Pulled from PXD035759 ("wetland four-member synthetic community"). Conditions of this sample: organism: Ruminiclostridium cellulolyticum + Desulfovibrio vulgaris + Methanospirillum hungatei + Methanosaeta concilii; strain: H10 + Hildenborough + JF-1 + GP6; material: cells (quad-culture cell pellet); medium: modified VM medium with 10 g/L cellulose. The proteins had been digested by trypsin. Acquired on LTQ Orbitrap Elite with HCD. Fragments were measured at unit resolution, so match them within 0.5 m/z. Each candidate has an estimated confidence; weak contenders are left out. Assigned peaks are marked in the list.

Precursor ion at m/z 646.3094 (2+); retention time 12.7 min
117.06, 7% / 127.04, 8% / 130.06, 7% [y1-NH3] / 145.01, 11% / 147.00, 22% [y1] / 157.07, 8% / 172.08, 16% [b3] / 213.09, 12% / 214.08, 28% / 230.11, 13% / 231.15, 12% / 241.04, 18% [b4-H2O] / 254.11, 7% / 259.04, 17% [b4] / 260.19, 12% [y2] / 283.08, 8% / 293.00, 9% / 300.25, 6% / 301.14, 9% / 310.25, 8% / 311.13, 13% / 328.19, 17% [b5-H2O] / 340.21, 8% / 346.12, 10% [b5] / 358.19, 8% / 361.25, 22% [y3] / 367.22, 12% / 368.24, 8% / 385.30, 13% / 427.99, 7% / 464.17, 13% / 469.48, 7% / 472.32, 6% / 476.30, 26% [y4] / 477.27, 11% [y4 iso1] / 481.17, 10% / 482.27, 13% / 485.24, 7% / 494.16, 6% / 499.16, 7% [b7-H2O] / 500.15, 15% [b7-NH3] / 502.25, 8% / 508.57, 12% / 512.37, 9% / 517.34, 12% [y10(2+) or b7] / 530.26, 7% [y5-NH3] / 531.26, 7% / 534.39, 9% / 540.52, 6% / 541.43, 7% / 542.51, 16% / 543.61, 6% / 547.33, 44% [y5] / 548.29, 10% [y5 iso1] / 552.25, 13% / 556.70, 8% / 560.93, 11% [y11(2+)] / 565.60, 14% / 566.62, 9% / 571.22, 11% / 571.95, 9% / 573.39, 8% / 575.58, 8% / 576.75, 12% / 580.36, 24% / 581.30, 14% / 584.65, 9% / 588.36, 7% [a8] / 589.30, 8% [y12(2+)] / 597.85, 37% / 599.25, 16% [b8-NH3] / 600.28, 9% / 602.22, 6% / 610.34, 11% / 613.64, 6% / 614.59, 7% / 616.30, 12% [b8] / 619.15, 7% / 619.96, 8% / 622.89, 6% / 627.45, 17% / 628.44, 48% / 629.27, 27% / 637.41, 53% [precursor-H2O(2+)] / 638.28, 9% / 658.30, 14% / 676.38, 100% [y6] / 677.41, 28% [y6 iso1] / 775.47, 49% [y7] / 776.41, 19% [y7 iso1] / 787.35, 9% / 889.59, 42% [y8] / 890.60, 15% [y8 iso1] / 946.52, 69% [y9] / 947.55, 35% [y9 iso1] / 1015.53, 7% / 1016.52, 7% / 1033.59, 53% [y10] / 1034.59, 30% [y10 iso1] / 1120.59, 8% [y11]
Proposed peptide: GGGSSGNVEADTIK
Probability: 99%
Elemental formula: C51H86N16O23
Precursor mass error: -0.7 ppm
Intensity explained: 53%
Bond coverage: 12 of 13
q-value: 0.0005
Source protein: Uncharacterized protein (Ccel_1512, B8I238)
Protein positions: 739-752
Protein's organism: Ruminiclostridium cellulolyticum